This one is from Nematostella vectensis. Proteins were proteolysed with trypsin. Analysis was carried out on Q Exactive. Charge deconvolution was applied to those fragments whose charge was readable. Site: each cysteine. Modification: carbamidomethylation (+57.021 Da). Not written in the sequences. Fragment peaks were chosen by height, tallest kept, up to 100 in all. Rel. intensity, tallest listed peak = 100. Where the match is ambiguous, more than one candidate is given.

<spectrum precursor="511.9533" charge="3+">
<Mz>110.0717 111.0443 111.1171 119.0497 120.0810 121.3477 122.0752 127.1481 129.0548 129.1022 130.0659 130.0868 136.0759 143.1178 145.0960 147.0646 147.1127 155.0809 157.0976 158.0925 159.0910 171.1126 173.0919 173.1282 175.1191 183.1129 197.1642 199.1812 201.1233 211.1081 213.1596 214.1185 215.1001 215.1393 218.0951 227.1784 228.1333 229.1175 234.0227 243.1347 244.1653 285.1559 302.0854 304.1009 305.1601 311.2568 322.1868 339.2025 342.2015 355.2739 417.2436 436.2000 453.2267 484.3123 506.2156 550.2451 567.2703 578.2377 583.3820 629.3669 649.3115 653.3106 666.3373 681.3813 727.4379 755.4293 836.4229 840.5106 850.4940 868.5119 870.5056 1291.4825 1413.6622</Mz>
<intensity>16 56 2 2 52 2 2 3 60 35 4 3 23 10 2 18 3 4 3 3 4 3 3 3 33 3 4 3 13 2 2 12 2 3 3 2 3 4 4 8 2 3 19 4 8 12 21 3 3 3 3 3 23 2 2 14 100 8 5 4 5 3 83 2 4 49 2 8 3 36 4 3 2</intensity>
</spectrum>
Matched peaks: y1 = 175.1191, y2 = 322.1868, y3 = 453.2267, y4 = 567.2703, y5 = 666.3373, b3 = 355.2739, b4 = 484.3123, b5 = 583.3820, b7 = 755.4293, b8 = 868.5119, y1-NH3 = 158.0925, y2-NH3 = 305.1601, y3-NH3 = 436.2000, y4-NH3 = 550.2451, y5-NH3 = 649.3115, b6-NH3 = 681.3813, b8-H2O = 850.4940, a7 = 727.4379, GI-CO internal = 143.1178, GI internal = 171.1126, EV-CO internal = 201.1233, EV-H2O internal = 211.1081, IV internal = 213.1596, VN internal = 214.1185, LE-CO internal = 215.1393, EV internal = 229.1175, LE internal = 243.1347, LEV internal = 342.2015, imm F = 120.0810
Suggested sequence: KLLEVDGIVNMFR - 99%
Share of listed intensity explained: 59%
Backbone bonds with an ion: 9 of 12
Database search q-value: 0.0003
From protein: T-complex protein 11-like protein 1 (NEMVEDRAFT_v1g241427, A7RXT1)
Species: Nematostella vectensis